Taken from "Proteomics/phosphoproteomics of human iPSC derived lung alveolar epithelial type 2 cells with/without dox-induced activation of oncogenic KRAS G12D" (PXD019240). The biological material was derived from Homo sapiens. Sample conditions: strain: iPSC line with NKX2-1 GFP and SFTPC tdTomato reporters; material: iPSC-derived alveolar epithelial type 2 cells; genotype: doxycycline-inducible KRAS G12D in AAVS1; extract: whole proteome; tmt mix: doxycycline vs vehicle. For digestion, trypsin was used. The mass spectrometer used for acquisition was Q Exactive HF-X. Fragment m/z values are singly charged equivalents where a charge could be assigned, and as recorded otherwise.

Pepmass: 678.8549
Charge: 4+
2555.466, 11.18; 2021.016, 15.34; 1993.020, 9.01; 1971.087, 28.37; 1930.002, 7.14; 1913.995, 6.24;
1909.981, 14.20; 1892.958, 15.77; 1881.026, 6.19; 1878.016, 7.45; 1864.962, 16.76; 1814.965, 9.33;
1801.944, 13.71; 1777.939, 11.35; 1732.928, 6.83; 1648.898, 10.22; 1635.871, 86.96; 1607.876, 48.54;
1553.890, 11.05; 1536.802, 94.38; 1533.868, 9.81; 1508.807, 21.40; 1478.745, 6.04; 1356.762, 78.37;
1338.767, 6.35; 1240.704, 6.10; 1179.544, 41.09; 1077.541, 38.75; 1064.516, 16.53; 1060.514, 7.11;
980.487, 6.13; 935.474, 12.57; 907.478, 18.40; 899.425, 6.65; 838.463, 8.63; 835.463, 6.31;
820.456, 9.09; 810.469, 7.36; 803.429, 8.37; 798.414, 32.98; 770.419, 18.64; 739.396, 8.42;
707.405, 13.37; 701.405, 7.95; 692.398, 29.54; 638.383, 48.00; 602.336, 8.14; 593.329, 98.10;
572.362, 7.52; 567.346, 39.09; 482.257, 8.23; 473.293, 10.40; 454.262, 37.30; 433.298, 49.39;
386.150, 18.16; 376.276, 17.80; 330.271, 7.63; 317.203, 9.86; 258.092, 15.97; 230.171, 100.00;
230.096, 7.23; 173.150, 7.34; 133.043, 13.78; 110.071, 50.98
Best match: [+229.1629]-SHLAC[+57.0215]HEDK[+229.1629]VPC[+57.0215]QVC[+57.0215]GK[+229.1629]
Probability correct: 99%
Share of listed intensity explained: 80%; Cleavages seen: 16 of 16; Observed mass: 2711.390 Da
Fragment annotation: 110.071 -> immonium H, 133.043 -> immonium C(cam), 230.096 -> int(PC[+57.0215]-CO), 230.171 -> intact tag, 258.092 -> int(PC[+57.0215]), 317.203 -> b1, 376.276 -> y1, 386.150 -> int(PC[+57.0215]Q), 433.298 -> y2, 454.262 -> b2, 473.293 -> int(DK[+229.1629]), 567.346 -> b3, 572.362 -> int(DK[+229.1629]V), 593.329 -> y3, 602.336 -> int(EDK[+229.1629]), 638.383 -> b4, 692.398 -> y4, 701.405 -> int(EDK[+229.1629]V), 739.396 -> int(HEDK[+229.1629]), 770.419 -> a5, 798.414 -> b5, 803.429 -> y5-NH3, 820.456 -> y5, 907.478 -> a6, 935.474 -> b6, 980.487 -> y6, 1060.514 -> y7-NH3, 1064.516 -> b7, 1077.541 -> y7, 1179.544 -> b8, 1508.807 -> a9, 1533.868 -> y9, 1536.802 -> b9, 1607.876 -> a10, 1635.871 -> b10, 1648.898 -> y10, 1732.928 -> b11, 1777.939 -> y11, 1864.962 -> a12, 1892.958 -> b12, 1993.020 -> a13, 2021.016 -> b13